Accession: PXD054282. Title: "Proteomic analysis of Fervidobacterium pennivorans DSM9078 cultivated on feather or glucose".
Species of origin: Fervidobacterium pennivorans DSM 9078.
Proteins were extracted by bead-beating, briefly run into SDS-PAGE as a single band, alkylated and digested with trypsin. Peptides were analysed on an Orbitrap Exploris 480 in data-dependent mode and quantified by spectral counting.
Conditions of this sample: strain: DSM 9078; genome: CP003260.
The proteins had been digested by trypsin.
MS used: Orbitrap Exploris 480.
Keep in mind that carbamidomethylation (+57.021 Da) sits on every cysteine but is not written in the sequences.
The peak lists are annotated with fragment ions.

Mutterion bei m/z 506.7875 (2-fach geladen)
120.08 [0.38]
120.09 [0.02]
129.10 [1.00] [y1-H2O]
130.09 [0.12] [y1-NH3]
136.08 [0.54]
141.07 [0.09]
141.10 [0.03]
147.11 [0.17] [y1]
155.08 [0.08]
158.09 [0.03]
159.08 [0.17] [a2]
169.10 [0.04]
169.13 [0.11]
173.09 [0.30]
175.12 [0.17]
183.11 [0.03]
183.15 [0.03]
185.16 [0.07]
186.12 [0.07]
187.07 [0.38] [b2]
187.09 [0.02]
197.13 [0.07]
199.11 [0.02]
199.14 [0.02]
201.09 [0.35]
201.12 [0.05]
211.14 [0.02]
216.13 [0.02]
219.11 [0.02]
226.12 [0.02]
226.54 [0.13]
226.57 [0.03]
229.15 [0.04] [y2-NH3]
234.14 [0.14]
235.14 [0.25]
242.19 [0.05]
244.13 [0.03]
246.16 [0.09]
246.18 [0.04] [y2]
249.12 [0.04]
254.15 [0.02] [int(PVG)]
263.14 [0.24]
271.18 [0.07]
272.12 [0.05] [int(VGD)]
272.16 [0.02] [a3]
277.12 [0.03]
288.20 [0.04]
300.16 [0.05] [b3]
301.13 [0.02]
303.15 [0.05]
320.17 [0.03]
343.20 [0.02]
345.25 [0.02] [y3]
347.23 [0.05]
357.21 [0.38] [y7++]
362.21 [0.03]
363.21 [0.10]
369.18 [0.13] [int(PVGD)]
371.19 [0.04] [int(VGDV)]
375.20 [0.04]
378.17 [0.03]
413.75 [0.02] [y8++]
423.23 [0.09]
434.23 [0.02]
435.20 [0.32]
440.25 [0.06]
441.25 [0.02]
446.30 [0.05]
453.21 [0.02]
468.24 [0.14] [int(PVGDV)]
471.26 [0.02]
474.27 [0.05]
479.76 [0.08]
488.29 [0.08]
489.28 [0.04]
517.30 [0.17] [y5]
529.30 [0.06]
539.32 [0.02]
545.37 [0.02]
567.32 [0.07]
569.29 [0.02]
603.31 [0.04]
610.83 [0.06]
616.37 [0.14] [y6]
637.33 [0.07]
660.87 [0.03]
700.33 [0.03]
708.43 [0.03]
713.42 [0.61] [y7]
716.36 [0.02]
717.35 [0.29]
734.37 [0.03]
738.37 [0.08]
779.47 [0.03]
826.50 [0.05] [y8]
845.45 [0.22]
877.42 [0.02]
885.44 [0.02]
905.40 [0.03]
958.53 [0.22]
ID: GELPVGDVVK
Posterior probability: 99%
Other possibilities: none
Elemental formula: C45H77N11O15; Calculated mass: 1011.5601 Da; Precursor error: +0.4 ppm; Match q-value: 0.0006; Source protein: Probable butyrate kinase (buk, H9UAE2); Residues: 216-225; Specificity: one end was not made by the enzyme